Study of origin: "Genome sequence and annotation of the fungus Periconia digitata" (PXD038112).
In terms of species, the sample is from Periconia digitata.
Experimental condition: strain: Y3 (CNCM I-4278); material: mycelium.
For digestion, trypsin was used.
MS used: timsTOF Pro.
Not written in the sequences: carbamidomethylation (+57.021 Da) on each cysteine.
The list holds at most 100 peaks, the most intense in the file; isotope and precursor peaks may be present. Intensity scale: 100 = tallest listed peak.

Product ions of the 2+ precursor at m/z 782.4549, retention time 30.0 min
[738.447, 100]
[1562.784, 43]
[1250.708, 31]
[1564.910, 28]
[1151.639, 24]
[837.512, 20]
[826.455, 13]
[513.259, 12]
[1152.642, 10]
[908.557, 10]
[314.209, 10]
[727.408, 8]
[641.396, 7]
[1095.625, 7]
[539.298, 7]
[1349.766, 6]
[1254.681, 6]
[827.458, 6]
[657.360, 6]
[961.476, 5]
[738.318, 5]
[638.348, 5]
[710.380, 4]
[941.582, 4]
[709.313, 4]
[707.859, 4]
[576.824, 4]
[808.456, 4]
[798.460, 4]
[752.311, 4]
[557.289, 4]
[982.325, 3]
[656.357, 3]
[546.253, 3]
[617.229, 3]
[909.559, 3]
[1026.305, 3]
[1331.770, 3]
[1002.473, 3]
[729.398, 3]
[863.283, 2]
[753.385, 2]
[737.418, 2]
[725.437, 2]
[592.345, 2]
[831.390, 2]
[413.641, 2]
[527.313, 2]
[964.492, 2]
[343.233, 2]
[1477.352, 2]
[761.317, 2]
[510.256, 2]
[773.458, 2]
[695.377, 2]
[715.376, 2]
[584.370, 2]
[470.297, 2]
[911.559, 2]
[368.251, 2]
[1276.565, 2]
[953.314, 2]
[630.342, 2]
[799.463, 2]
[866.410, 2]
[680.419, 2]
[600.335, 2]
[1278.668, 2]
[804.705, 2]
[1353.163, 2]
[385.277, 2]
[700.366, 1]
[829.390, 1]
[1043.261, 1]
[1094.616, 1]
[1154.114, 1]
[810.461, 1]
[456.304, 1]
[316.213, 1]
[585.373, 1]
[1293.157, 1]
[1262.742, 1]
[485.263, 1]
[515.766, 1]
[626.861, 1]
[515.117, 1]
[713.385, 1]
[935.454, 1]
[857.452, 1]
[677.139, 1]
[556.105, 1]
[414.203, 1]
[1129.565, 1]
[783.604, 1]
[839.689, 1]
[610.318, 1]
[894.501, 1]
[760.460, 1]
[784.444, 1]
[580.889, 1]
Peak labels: 584.370 y5, 641.396 y6, 738.447 y7, 837.512 y8, 908.557 y9, 1094.616 y11, 1151.639 y12, 1250.708 y13, 1349.766 y14, 314.209 b3, 470.297 b5, 527.313 b6, 656.357 b7, 727.408 b8, 826.455 b9, 539.298 y11-NH3(2+), 1331.770 y14-H2O, 638.348 b7-H2O, 808.456 b9-H2O, 773.458 p-H2O(2+), 592.345 int. PGPVIQ, 585.373 y5 13C, 827.458 b9 13C, 909.559 y9 13C, 1152.642 y12 13C
Proposed sequence: TLVVGGEAVPGPVIQK
Confidence: 99%
Other contenders: n/a
Modified residues: none | Formula: C71H122N18O21 | Calculated mass: 1562.9032 Da | Matched intensity: 54% | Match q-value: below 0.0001 | Species: Periconia digitata | Order taken from the database: T1-L2, P12-K16